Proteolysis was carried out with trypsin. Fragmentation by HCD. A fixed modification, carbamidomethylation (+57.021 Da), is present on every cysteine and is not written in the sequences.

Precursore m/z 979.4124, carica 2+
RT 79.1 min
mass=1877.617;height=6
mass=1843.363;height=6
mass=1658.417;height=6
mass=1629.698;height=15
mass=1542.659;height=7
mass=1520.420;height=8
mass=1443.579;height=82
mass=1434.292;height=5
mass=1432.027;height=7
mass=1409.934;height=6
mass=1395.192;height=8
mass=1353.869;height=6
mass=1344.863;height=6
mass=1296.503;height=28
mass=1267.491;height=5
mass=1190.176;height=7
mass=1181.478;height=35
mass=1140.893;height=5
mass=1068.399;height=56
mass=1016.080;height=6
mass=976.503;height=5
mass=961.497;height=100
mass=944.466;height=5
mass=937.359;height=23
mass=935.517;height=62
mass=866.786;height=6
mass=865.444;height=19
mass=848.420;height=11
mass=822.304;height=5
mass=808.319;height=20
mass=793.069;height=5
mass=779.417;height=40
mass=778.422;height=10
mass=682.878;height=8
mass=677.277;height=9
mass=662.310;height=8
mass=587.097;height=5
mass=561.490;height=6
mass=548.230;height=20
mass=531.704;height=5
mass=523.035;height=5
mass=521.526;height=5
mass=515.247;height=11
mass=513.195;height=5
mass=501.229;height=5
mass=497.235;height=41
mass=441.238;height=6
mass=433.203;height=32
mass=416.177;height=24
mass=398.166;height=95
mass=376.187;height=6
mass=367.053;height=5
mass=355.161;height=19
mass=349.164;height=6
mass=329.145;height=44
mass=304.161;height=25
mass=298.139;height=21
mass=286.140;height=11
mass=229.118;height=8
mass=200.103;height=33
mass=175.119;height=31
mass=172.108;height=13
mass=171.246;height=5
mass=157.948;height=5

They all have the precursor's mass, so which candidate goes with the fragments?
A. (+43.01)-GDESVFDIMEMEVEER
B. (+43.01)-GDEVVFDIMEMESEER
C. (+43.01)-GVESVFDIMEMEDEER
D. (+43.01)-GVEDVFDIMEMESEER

Option: C; peptide: (+43.01)-GVESVFDIMEMEDEER.

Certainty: high
Identified fragments: 172.11 [a2], 175.12 [y1], 200.10 [b2], 229.12 [int VE], 304.16 [y2], 329.15 [b3], 376.19 [int FDI], 398.17 [b4-H2O], 416.18 [b4], 433.20 [y3], 497.24 [b5-H2O], 515.25 [b5], 548.23 [y4], 662.31 [b6], 677.28 [y5], 808.32 [y6], 937.36 [y7], 1068.40 [y8], 1181.48 [y9], 1296.50 [y10], 1443.58 [y11], 1542.66 [y12]